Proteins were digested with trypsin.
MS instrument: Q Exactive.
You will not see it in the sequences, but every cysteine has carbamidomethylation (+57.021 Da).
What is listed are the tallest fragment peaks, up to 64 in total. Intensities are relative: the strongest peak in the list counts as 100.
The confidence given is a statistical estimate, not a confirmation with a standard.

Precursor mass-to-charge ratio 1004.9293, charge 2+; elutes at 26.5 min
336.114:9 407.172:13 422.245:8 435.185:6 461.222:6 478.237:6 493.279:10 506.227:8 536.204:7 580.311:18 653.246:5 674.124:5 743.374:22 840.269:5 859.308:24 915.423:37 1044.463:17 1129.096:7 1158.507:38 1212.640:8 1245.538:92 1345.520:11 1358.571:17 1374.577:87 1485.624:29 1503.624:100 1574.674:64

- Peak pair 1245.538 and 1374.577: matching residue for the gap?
  Here the gap is 129.039, a match for glutamate (E) with its residue mass of 129.043.

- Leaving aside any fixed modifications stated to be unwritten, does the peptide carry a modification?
  No modifications to list.

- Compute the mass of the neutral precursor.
  2007.844 Da. Working: subtract the proton mass 1.00728 from the m/z, then multiply by 2.

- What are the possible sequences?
  VGDYAEESNEGDYSAQFK
Confidence: 99%

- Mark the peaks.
  1503.624 [y(13)] | 1245.538 [y(11)] | 1374.577 [y(12)] | 1574.674 [y(14)] | 1158.507 [y(10)] | 915.423 [y(8)] | 1485.624 [y(13)-H2O] | 743.374 [y(6)] | 580.311 [y(5)] | 1044.463 [y(9)] | 493.279 [y(4)] | 506.227 [b(5)] | 422.245 [y(3)] | 435.185 [b(4)]

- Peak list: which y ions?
  y3, y4, y5, y6, y8, y9, y10, y11, y12, y13 and y14.

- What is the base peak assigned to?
  That's y(13) at m/z 1503.624, in other words the last 13 residues (EESNEGDYSAQFK), charge 1+.

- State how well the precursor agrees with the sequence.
  The m/z calculates to 1004.9240, so the error is +5.3 ppm.